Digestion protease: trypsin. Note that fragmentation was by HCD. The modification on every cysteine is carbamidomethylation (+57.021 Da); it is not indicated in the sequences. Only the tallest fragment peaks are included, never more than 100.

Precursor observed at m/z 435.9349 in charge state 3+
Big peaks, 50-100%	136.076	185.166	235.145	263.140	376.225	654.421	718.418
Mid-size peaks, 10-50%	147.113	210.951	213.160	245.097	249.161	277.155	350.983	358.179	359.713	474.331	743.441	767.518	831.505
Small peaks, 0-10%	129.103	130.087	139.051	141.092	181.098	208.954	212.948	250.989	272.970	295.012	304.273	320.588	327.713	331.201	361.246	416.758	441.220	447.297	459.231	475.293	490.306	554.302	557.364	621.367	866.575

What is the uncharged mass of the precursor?
Subtract 1.00728 from the m/z and multiply the result by 3: 1304.783 Da.

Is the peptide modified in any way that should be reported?
Yes, as follows: oxidation on M7.

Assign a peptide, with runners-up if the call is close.
1. VIYVLPM(+15.99)LTIK, 99%

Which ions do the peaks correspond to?
129.10: y1-H2O; 130.09: y1-NH3; 136.08: imm. Y; 147.11: y1; 185.17: a2; 213.16: b2; 235.15: internal YV-CO; 245.10: internal PM(+15.99); 249.16: internal IY-CO; 263.14: internal YV; 277.16: internal IY; 327.71: y6-CH4SO(2+); 358.18: internal LPM(+15.99); 359.71: y6(2+); 361.25: y3; 376.23: b3; 447.30: a4; 459.23: internal PM(+15.99)LT; 474.33: y4; 475.29: b4; 557.36: y5-CH4SO; 621.37: y5; 654.42: y6-CH4SO; 718.42: y6; 831.51: y7; 866.58: y8-CH4SO

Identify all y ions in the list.
y1, y3, y4, y5, y6 and y7.

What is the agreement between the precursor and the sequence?
Theoretical m/z 435.9332; mass error +3.9 ppm.

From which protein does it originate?
Leucine--tRNA ligase, cytoplasmic (LARS1, Q9P2J5), residues 371 to 381.